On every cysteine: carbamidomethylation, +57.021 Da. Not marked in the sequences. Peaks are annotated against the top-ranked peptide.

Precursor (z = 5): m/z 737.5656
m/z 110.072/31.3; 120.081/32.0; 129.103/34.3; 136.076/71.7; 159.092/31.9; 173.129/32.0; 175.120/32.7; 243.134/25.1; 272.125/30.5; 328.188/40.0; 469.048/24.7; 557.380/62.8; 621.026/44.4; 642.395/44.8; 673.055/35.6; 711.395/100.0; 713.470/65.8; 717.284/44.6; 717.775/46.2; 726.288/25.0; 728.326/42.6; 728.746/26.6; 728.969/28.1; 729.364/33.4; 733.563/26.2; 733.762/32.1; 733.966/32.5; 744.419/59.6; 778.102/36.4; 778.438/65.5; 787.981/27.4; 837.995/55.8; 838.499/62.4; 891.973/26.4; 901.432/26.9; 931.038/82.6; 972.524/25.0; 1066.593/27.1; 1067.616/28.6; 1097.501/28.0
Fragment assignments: 175.120 -> y1+ +R | 557.380 -> y5+ | 713.470 -> y7+ +GV | 837.995 -> y16++ | 931.038 -> y17++ +W | 621.026 -> y17+++ | 673.055 -> y19+++ +GV | 1066.593 -> y20++ +D | 711.395 -> y20+++ | 744.419 -> y21+++ +V | 778.102 -> y22+++ +T | 733.966 -> prec-NH3^5 | 272.125 -> int VDG | 110.072 -> imm. H | 120.081 -> imm. F | 136.076 -> imm. Y | 159.092 -> imm. W | 778.438 -> y22+++ isotope | 838.499 -> y16++ isotope
Peptide call: TFHHPTYGSCYTVDGVWTAQRPGITHGVGLVLR isolated at M+1
Chance of being right: 90%
Elemental formula: C166H248N48O46S
Explained intensity: 59%
Bond coverage: 9 of 32
Source protein: Epithelial sodium channel subunit delta (SCNN1D, P51172)
Precursor neutral mass: 3682.792 Da (M+1 peak)
Residues the ladder does not order: T1-Y11, G15-V16, T18-H26, G27-V28, G29-L32

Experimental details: Species: Homo sapiens. The proteins underwent trypsin digestion. Fragment ions were generated by HCD.